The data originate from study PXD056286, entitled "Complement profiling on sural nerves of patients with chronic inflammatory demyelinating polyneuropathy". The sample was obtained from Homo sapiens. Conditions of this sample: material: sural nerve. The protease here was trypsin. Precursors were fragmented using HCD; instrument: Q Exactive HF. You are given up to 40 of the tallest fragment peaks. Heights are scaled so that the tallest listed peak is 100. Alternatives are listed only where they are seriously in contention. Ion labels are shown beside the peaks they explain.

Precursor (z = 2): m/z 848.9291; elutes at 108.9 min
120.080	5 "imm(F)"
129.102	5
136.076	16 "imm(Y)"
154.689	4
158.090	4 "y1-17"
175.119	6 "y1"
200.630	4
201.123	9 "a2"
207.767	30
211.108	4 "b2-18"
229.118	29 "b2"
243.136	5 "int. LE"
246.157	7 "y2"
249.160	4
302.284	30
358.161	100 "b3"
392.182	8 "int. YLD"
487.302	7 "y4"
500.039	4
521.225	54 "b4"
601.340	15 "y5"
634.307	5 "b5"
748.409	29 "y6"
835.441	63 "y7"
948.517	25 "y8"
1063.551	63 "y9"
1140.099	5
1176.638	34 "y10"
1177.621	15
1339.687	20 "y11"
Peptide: (fo)-SLEYLDLSFNQIAR
Posterior probability: 0.90
Close rivals: none in contention
Modified residues: formylation on the N-terminus; Formula: C76H117N19O25; Mass error: -1.9 ppm; Share of listed intensity explained: 83%; Bonds covered: 11 of 13; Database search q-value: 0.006; From protein: Lumican (LUM, P51884); Position in protein: 185-198; Species: Homo sapiens; Observed mass: 1695.844 Da